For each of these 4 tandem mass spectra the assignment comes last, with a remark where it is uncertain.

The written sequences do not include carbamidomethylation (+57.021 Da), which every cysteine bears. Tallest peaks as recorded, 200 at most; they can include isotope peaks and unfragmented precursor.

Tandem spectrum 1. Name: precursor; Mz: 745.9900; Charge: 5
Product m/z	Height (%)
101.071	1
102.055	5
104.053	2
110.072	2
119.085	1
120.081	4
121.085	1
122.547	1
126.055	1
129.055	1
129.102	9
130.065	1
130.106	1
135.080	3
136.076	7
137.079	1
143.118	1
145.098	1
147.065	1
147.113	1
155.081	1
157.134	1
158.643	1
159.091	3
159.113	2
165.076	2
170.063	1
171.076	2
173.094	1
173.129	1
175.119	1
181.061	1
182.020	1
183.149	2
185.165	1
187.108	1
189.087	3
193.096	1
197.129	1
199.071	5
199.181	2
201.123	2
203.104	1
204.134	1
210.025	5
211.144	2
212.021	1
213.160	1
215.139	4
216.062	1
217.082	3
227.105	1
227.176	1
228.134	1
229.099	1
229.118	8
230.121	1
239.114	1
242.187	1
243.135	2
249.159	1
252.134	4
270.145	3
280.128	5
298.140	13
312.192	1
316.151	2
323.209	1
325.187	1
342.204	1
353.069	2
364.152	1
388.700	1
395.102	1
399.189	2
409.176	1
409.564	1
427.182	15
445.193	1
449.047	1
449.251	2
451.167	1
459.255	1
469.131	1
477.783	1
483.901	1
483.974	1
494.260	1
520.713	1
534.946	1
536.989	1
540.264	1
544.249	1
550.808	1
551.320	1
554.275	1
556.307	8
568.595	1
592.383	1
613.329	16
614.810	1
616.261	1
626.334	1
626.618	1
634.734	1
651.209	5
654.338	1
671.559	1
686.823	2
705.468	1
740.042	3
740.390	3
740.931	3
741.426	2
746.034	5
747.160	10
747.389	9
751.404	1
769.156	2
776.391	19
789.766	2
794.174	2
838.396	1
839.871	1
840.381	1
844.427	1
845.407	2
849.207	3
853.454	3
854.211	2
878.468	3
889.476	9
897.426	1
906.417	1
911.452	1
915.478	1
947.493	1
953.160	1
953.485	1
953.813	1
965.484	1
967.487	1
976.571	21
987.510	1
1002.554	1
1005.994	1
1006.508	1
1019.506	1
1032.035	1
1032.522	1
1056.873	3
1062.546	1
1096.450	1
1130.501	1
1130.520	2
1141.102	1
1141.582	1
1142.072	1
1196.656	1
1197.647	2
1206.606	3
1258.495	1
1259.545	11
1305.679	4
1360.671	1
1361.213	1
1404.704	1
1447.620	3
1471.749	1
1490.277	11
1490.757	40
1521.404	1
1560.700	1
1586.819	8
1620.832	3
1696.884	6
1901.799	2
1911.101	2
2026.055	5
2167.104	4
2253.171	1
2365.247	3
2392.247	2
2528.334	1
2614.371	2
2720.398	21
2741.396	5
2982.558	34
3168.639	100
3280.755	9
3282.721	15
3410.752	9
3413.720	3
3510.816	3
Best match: ESVELPLTHPEYYEEMGIKPPKGVILYGPPGTGK
Confidence: very likely, 90%
Calculated monoisotopic mass: 3724.9062 Da; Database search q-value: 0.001; Measured neutral mass: 3724.914 Da; Order taken from the database: E1-S2, P6-T8, P10-I18, P20-G23, P30-T32
Ions assigned: 147.113 = y1 +K | 204.134 = y2 +G | 459.255 = y5 +PGT | 556.307 = y6 +P | 613.329 = y7 +G | 776.391 = y8 +Y | 388.700 = y8²⁺ | 889.476 = y9 +L | 1002.554 = y10 +I | 551.320 = y11²⁺ +V | 740.931 = y15²⁺ | 536.989 = y16³⁺ +K | 2720.398 = y25 | 953.160 = y26³⁺ +H | 3168.639 = y29 +PLT | 1056.873 = y29³⁺ | 3410.752 = y31 +EL | 217.082 = b2 +ES | 316.151 = b3 +V | 445.193 = b4 +E | 129.102 = y1-H2O | 187.108 = y2-NH3 | 173.094 = y4-NH3²⁺ | 270.145 = y6-NH3²⁺ | 1696.884 = y31-H2O²⁺ | 199.071 = b2-H2O | 298.140 = b3-H2O | 427.182 = b4-H2O | 540.264 = b5-H2O | 102.055 = a1 | 189.087 = a2 | 155.081 = internal-GP | 183.149 = internal-LP-CO | 185.165 = internal-VI-CO | 197.129 = internal-LT-H2O | 199.181 = internal-IL-CO | 201.123 = internal-VE-CO | 211.144 = internal-LP | 213.160 = internal-VI | 215.139 = internal-LT | 227.176 = internal-IL | 229.118 = internal-VE | 239.114 = internal-TH | 242.187 = internal-IK | 243.135 = internal-EL | 252.134 = internal-GPP | 312.192 = internal-PLT | 323.209 = internal-KPP | 342.204 = internal-VEL | 449.251 = internal-PLTH | 592.383 = internal-PPKGVI | 104.053 = imm. M | 110.072 = imm. H | 136.076 = imm. Y | 130.106 = y1-H2O isotope | 137.079 = imm. Y isotope | 230.121 = internal-VE isotope

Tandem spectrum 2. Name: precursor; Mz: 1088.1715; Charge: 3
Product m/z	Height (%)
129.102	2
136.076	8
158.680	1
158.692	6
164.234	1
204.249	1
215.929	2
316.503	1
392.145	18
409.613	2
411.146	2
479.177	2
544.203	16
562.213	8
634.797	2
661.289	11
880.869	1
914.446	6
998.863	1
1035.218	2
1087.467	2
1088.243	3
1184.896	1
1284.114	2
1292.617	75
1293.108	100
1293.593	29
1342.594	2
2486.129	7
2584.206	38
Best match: [+42.0106]-ADYSTVPPPSSGSAGGGGGGGGGGGVNDAFKDALQR
Confidence: toss-up, 60%
Measured neutral mass: 3261.493 Da
Ions assigned: 2584.206 = y30 | 1292.617 = y30²⁺ | 392.145 = b3 +[+42.0106]-ADY | 479.177 = b4 +S | 1284.114 = y30-NH3²⁺ | 562.213 = b5-H2O | 661.289 = b6-H2O | 136.076 = imm. Y | 1293.108 = y30²⁺ isotope

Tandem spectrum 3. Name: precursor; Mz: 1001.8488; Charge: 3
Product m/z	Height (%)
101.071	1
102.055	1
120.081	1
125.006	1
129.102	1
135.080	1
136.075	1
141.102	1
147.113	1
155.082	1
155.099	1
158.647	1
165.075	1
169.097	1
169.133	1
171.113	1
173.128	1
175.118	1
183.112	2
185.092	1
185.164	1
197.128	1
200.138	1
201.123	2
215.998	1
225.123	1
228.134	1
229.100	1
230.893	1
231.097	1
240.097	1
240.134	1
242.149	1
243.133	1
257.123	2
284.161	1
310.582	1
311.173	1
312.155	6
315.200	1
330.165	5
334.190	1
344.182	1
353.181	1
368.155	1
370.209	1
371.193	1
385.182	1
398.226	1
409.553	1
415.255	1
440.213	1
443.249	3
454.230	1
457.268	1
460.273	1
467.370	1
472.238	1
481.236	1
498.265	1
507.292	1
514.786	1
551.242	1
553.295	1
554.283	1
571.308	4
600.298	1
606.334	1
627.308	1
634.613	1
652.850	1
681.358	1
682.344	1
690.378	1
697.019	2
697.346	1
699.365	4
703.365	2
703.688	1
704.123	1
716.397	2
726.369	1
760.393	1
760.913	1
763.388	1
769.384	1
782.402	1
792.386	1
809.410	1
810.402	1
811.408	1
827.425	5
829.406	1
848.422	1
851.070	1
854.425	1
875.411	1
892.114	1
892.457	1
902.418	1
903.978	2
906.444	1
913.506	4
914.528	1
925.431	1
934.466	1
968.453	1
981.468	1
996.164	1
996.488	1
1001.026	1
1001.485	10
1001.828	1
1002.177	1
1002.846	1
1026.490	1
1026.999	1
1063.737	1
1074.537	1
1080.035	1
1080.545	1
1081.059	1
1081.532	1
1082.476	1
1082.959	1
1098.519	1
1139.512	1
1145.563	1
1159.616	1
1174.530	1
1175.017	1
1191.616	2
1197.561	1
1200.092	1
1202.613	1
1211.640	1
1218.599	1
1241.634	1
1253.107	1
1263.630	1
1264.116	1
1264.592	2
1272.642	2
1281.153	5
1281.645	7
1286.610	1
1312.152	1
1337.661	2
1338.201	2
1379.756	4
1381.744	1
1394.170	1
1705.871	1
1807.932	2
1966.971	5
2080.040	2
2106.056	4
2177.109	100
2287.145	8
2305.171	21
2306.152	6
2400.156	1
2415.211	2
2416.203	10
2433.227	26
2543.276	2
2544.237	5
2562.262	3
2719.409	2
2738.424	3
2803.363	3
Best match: VTELQQQPLCTSVNTIYDNAVQGLRR
Confidence: near certain, 99%
Calculated monoisotopic mass: 3002.5244 Da; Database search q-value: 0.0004; Measured neutral mass: 3002.525 Da; Order taken from the database: V1-T2, T11-V13, N14-T15, N19-V21, Q22-R25
Ions assigned: 175.118 = y1 +R | 315.200 = y5²⁺ | 457.268 = y8²⁺ +NAV | 514.786 = y9²⁺ +D | 1191.616 = y10 +Y | 652.850 = y11²⁺ +I | 760.393 = y13²⁺ +NT | 903.978 = y16²⁺ +TSV | 1966.971 = y17 +C | 2080.040 = y18 +L | 2177.109 = y19 +P | 2305.171 = y20 +Q | 2433.227 = y21 +Q | 1281.153 = y22²⁺ +Q | 201.123 = b2 +VT | 330.165 = b3 +E | 443.249 = b4 +L | 571.308 = b5 +Q | 699.365 = b6 +Q | 827.425 = b7 +Q | 1080.545 = y19-NH3²⁺ | 2287.145 = y20-H2O | 2415.211 = y21-H2O | 2416.203 = y21-NH3 | 2543.276 = y22-H2O | 2544.237 = y22-NH3 | 1272.642 = y22-NH3²⁺ | 183.112 = b2-H2O | 312.155 = b3-H2O | 553.295 = b5-H2O | 554.283 = b5-NH3 | 681.358 = b6-H2O | 682.344 = b6-NH3 | 809.410 = b7-H2O | 810.402 = b7-NH3 | 173.128 = a2 | 415.255 = a4 | 996.164 = parent-NH3³⁺ | 171.113 = internal-AV | 200.138 = internal-VQ-CO | 225.123 = internal-EL-H2O | 228.134 = internal-VQ | 231.097 = internal-TE | 242.149 = internal-LQ | 243.133 = internal-EL | 257.123 = internal-QQ | 344.182 = internal-TEL | 353.181 = internal-ELQ-H2O | 370.209 = internal-LQQ | 371.193 = internal-ELQ | 385.182 = internal-QQQ | 472.238 = internal-TELQ | 498.265 = internal-LQQQ | 101.071 = imm. Q | 102.055 = imm. E | 136.075 = imm. Y | 1281.645 = y22²⁺ isotope

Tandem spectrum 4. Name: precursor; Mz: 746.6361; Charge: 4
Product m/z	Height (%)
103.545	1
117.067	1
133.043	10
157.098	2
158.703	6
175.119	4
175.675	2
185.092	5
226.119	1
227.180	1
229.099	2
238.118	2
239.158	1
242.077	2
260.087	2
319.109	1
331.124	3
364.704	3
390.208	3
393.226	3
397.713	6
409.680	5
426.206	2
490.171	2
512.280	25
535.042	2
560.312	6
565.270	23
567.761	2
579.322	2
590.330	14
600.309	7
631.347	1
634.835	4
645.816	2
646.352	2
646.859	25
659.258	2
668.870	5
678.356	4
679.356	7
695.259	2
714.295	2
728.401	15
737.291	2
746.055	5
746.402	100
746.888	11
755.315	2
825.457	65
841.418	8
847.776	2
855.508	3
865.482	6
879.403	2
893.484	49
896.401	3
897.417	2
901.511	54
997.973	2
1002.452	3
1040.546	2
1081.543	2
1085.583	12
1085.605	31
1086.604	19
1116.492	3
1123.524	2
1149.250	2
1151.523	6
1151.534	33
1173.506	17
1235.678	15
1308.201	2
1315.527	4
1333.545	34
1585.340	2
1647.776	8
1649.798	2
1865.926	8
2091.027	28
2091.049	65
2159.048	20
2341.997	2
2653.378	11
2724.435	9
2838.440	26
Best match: GSDALRPPVPQGEDEVPKASGAPPAGLGSAR
Confidence: very likely, 90%
Calculated monoisotopic mass: 2982.5159 Da; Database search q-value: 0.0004; Measured neutral mass: 2982.515 Da; Order taken from the database: G1-D3, L5-R6, P10-Q11, G12-V16, P17-A19, S20-A22, G26-L27, G28-A30
Ions assigned: 175.119 = y1 +R | 390.208 = y4 +GSA | 560.312 = y6 +GL | 631.347 = y7 +A | 728.401 = y8 +P | 364.704 = y8²⁺ | 825.457 = y9 +P | 1040.546 = y12 +SGA | 668.870 = y15²⁺ +PKA | 1865.926 = y20 | 2091.049 = y22 +PQ | 2653.378 = y27 | 2724.435 = y28 +A | 260.087 = b3 +GSD | 331.124 = b4 +A | 600.309 = b6 +LR | 397.713 = b8²⁺ +PP | 893.484 = b9 +V | 1647.776 = b16 | 2159.048 = b22 | 242.077 = b3-H2O | 679.356 = b7-H2O | 117.067 = a2 | 865.482 = a9 | 226.119 = internal-GAP | 512.280 = internal-PKASGA

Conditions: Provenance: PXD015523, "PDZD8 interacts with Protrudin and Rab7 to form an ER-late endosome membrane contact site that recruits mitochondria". Species of origin: Homo sapiens. Peptides were generated by digestion with trypsin. For these measurements the instrument was Q Exactive Plus. Fragment peaks have been charge-reduced to 1+ wherever their charge could be determined.